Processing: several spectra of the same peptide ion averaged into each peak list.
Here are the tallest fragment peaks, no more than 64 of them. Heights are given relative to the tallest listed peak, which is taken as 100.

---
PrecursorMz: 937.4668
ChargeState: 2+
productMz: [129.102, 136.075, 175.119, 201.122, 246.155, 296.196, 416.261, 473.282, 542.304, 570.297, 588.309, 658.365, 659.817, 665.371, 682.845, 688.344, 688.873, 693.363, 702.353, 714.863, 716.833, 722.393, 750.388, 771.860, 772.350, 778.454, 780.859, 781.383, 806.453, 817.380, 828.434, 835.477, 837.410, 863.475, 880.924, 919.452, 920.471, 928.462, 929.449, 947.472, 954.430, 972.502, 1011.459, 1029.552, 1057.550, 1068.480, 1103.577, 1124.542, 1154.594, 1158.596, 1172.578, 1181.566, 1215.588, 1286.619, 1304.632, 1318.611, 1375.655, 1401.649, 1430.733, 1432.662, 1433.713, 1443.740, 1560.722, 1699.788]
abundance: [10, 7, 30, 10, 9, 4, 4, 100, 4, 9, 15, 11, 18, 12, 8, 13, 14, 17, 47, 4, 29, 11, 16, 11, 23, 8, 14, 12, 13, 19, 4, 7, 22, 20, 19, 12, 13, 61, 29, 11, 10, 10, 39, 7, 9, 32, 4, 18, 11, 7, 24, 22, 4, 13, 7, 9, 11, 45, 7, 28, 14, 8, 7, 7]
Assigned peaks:
| m/z | ion |
|---|---|
| 416.261 | y_4 |
| 473.282 | y_5 +G |
| 1011.459 | y_10 |
| 1068.480 | y_11 +G |
| 1181.566 | y_12 +L |
| 1318.611 | y_13 +H |
| 659.817 | y_13++ |
| 1375.655 | y_14 +G |
| 1432.662 | y_15 +G |
| 716.833 | y_15++ |
| 1560.722 | y_16 +Q |
| 780.859 | y_16++ |
| 837.410 | y_17++ +I |
| 880.924 | y_18++ +S |
| 201.122 | b_2 +LS |
| 693.363 | b_7 |
| 806.453 | b_8 +L |
| 863.475 | b_9 +G |
| 1401.649 | b_14 |
| 771.860 | y_16-H2O++ |
| 772.350 | y_16-NH3++ |
| 296.196 | b_3-H2O |
| 665.371 | a_7 |
| 778.454 | a_8 |
| 835.477 | a_9 |
| 928.462 | precursor-H2O++ |
Interpretation: LSIQGGHLGHDNN[Deamidated]GGIARG, 0.65; else LSIQGGHLGHDN[Deamidated]NGGIARG, 0.30
Too few site-determining ions to place the modification firmly.

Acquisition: The sample was sourced from Escherichia coli. Spectra were acquired by HCD fragmentation.